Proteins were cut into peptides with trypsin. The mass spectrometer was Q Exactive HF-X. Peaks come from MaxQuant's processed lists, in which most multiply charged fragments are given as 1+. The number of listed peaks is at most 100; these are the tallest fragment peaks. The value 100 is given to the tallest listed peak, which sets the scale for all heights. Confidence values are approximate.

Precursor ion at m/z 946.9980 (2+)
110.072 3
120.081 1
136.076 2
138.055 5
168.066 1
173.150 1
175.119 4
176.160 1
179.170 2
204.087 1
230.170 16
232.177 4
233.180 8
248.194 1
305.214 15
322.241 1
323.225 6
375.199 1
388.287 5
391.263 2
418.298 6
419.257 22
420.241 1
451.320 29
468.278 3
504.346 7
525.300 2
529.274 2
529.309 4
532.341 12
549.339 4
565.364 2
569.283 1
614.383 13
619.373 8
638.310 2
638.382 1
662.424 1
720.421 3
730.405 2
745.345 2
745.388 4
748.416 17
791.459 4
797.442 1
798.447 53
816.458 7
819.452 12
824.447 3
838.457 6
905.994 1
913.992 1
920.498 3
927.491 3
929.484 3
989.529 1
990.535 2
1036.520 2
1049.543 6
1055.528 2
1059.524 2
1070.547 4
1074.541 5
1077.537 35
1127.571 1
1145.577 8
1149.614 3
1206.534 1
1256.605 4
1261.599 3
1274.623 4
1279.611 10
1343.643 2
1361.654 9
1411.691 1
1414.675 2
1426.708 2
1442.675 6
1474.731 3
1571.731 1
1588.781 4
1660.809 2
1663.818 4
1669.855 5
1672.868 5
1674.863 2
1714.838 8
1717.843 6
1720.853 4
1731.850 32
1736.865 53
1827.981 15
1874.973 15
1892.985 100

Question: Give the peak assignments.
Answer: 451.320 -> y1 +K[+304.2071] | 614.383 -> y2 +Y | 816.458 -> y3 +W[+15.9949] | 1074.541 -> y5 +EE | 1145.577 -> y6 +A | 1274.623 -> y7 +E | 1361.654 -> y8 +S | 1474.731 -> y9 +I | 419.257 -> b1 +[+304.2071]-N | 532.341 -> b2 +I | 619.373 -> b3 +S | 748.416 -> b4 +E | 819.452 -> b5 +A | 1077.537 -> b7 +EE | 1279.611 -> b8 +W[+15.9949] | 1442.675 -> b9 +Y | 798.447 -> y3-H2O | 927.491 -> y4-H2O | 1127.571 -> y6-H2O | 1256.605 -> y7-H2O | 1343.643 -> y8-H2O | 730.405 -> b4-H2O | 1059.524 -> b7-H2O | 1261.599 -> b8-H2O | 391.263 -> a1 | 504.346 -> a2 | 720.421 -> a4 | 791.459 -> a5 | 1049.543 -> a7 | 1414.675 -> a9 | 1892.985 -> p | 136.076 -> immonium Y | 305.214 -> intact tag

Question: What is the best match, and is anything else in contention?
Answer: [+304.2071]-NISEAEEW[+15.9949]YK[+304.2071] (0.90)

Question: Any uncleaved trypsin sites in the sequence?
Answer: Zero missed sites.

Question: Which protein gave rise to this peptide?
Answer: Desmin (DES, A0A9F2KTA2), residues 277 to 286.